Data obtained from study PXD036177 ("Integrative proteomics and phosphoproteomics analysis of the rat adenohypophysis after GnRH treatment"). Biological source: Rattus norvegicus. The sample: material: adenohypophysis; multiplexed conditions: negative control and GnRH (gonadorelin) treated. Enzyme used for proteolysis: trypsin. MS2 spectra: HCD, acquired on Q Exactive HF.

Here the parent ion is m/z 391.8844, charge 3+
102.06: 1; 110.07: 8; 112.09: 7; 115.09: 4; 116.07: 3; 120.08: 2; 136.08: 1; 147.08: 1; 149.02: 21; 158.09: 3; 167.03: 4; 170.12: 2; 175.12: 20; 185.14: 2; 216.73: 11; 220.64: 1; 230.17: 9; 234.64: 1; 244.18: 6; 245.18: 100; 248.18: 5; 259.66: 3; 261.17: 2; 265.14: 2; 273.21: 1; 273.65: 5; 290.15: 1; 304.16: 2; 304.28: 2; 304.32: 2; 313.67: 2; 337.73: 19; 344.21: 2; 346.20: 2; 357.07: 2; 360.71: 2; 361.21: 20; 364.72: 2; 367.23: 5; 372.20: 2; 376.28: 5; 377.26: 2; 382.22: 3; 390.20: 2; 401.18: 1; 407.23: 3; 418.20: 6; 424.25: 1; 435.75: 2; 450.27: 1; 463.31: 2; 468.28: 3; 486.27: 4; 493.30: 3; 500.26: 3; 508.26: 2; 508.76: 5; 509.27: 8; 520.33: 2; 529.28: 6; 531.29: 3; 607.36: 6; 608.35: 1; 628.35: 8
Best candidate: (+229.16)-C(+57.02)RPLNER [99%]
Modified residues: a TMT 6/10/11-plex tag on the N-terminus and carbamidomethylation on C1 | Elemental formula: C45[13C]4H85N16[15N]O14S | Calculated mass: 1172.6287 Da | Matched intensity: 22% | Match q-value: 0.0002 | Source protein: Kinesin-like protein (Kif3a, A0A8I6AP89) | Position in protein: 21-27 | Species: Rattus norvegicus | Observed mass: 1172.631 Da | Order not shown by the fragments: none
Peak labels:
175.12  y1
304.16  y2
418.20  y3
531.29  y4
628.35  y5
390.20  b1
273.65  b2++
435.75  b5++
500.26  b6++
158.09  y1-NH3
401.18  y3-NH3
529.28  b2-NH3
265.14  b2-NH3++
313.67  b3-NH3++
102.06  imm E
112.09  imm R-NH3
230.17  whole tag